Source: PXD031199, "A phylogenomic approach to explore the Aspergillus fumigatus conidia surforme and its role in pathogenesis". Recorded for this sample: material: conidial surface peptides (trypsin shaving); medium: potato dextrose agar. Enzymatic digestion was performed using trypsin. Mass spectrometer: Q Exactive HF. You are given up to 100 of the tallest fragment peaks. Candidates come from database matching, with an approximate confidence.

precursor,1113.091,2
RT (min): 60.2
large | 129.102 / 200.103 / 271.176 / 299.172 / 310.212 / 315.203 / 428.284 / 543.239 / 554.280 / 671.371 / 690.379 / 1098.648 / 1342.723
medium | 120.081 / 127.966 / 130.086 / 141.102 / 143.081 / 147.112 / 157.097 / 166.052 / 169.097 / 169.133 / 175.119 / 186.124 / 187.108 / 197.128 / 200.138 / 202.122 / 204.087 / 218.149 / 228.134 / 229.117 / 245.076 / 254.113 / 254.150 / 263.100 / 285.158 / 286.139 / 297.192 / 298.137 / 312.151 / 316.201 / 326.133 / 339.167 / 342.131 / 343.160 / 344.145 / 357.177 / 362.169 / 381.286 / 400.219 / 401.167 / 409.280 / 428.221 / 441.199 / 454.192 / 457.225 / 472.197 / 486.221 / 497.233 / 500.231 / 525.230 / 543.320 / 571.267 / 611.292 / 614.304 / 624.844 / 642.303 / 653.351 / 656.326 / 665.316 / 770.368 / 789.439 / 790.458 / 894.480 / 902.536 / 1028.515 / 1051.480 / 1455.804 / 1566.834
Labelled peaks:
imm(F): 120.081
y(1)-H2O: 129.102
y(1)-NH3: 130.086
PA-CO internal: 141.102
b(2): 143.081
y(1): 147.112
GV internal: 157.097
PA internal: 169.097
PV-CO internal: 169.133
PV internal: 197.128
b(3): 200.103
y(2)-H2O: 200.138
y(2): 218.149
VQ internal: 228.134
VE internal: 229.117
ED internal: 245.076
FD internal: 263.100
a(4): 271.176
GVE internal: 286.139
y(3)-H2O: 297.192
b(4): 299.172
PVL internal: 310.212
y(3): 315.203
VED-H2O internal: 326.133
DEP internal: 342.131
DVQ internal: 343.160
VED internal: 344.145
QID internal: 357.177
VFD internal: 362.169
a(5): 400.219
GVED internal: 401.167
PVLV internal: 409.280
b(5): 428.221
y(4): 428.284
DEPV internal: 441.199
QIDE internal: 486.221
b(6)-H2O: 525.230
b(6): 543.239
y(5): 543.320
b(7): 642.303
PVLVFD internal: 671.371
y(6): 690.379
b(8): 770.368
y(7): 789.439
y(8): 902.536
y(10): 1098.648
y(12): 1342.723
y(13): 1455.804
y(14)-NH3: 1566.834
Candidates: {"AAGVEDVQIDEPVLVFDLPAK": 0.99}
Backbone bonds with an ion: 17 of 20
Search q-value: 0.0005
Observed mass: 2224.167 Da
Residues the ladder does not order: D10-E11, P12-V13